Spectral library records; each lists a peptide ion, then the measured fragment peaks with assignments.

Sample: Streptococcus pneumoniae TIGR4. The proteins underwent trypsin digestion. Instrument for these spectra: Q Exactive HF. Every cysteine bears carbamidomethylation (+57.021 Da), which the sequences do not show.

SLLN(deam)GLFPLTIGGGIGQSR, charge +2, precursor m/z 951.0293
173.128 [18] "a2"
175.119 [4] "y1"
183.141 [5]
201.123 [14] "b2"
211.141 [3]
240.134 [2]
241.155 [7]
258.148 [6]
269.186 [6]
275.178 [2]
279.172 [2]
286.140 [13] "int(LN(deam)G)"
294.182 [4] "int(PLT-H2O)"
303.168 [3]
312.190 [4] "int(PLT)"
314.205 [2] "b3"
353.218 [5]
354.203 [3]
355.159 [8]
371.230 [6]
399.224 [3] "int(LLN(deam)G)"
405.214 [6]
422.235 [2]
433.205 [5]
440.251 [4]
441.241 [2]
447.230 [5] "y4"
458.260 [2] "a5"
468.243 [10] "b5-H2O"
486.258 [4] "b5"
501.265 [3]
518.300 [3]
553.331 [2]
560.318 [2] "y5"
571.351 [2]
578.321 [3] "y12^2"
581.331 [2] "b6-H2O"
588.297 [2]
615.312 [4]
617.323 [3]
633.317 [3]
674.367 [7] "y7"
731.380 [28] "y8"
844.468 [14] "y9"
945.515 [14] "y10"
946.497 [8]
1058.598 [6] "y11"
1059.587 [3]
1111.615 [2]
1137.629 [3] "y12-H2O"
1138.630 [5] "y12-NH3"
1139.599 [2]
1155.655 [100] "y12"
1156.628 [53]
1157.586 [13]
1302.715 [24] "y13"
1415.802 [6] "y14"
1416.825 [4]
1417.861 [2]
1472.833 [4] "y15"
1473.789 [3]
1570.740 [2]
1587.838 [8] "y16"
1589.761 [2]
Posterior probability: 0.99

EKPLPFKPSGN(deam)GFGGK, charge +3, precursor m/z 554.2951
120.081 [4] "imm F"
127.051 [4]
128.813 [1]
129.102 [100] "y1-H2O"
130.098 [9]
139.085 [2]
145.061 [2]
147.113 [6] "y1"
155.773 [1]
183.149 [21]
195.113 [2]
211.143 [10]
217.134 [20]
222.121 [8]
240.135 [21] "b2-H2O"
244.089 [2]
245.128 [15]
254.152 [3]
256.095 [3]
261.154 [3] "y3"
276.171 [7]
288.201 [3]
308.197 [2] "int(PLP)"
337.183 [2] "b3-H2O"
355.122 [2]
357.154 [2]
365.184 [8]
373.223 [10] "int(PFK)"
408.220 [2] "y4"
411.198 [3] "y9^2"
450.263 [2] "b4-H2O"
465.243 [14] "y5"
475.237 [4] "y10^2"
475.746 [3]
478.272 [3]
535.293 [2]
580.270 [4] "y6"
591.338 [4]
597.294 [11] "y12^2"
597.808 [5]
598.288 [3]
637.297 [6] "y7"
653.849 [3] "y13^2"
680.357 [2]
706.372 [2]
724.322 [7] "y8"
729.341 [2]
803.373 [6] "y9-H2O"
804.366 [2] "y9-NH3"
821.381 [39] "y9"
823.369 [3]
834.433 [9]
949.467 [6] "y10"
1193.589 [5] "y12"
1637.330 [2]
Posterior probability: 0.99

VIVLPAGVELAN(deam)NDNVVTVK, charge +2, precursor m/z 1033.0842
147.113 [5] "y1"
169.101 [7]
183.129 [2]
185.165 [42] "a2"
186.162 [5]
213.160 [100] "b2"
226.119 [12] "int(PAG)"
246.181 [4] "y2"
267.207 [9]
281.221 [3]
282.176 [2]
297.192 [15]
310.213 [3] "int(VLP)"
312.228 [61] "b3"
325.187 [14] "int(PAGV)"
326.255 [4]
347.228 [12] "y3"
397.319 [4]
410.272 [3]
424.254 [3]
425.325 [4]
426.234 [2]
436.218 [2]
438.271 [4]
446.297 [10] "y4"
454.229 [12] "int(PAGVE)"
537.339 [4]
539.320 [4]
545.370 [4] "y5"
558.221 [3]
567.317 [9] "int(PAGVEL)"
610.351 [2]
636.412 [2]
638.354 [7]
659.411 [9] "y6"
660.401 [3]
753.379 [3]
774.436 [4] "y7"
820.928 [3] "y16^2"
888.479 [14] "y8"
981.458 [2]
982.456 [3]
1002.521 [3]
1003.507 [18] "y9"
1073.556 [5]
1074.547 [13] "y10"
1096.504 [3]
1186.671 [3]
1187.639 [8] "y11"
1188.612 [4]
1195.560 [4]
1196.522 [2]
1294.616 [2]
1298.674 [2]
1299.650 [2] "y12-NH3"
1315.701 [3]
1316.673 [9] "y12"
1415.741 [2] "y13"
1472.748 [5] "y14"
1543.797 [2] "y15"
1622.826 [4] "y16-H2O"
1623.827 [4] "y16-NH3"
1639.850 [7]
1640.839 [21] "y16"
Posterior probability: 0.95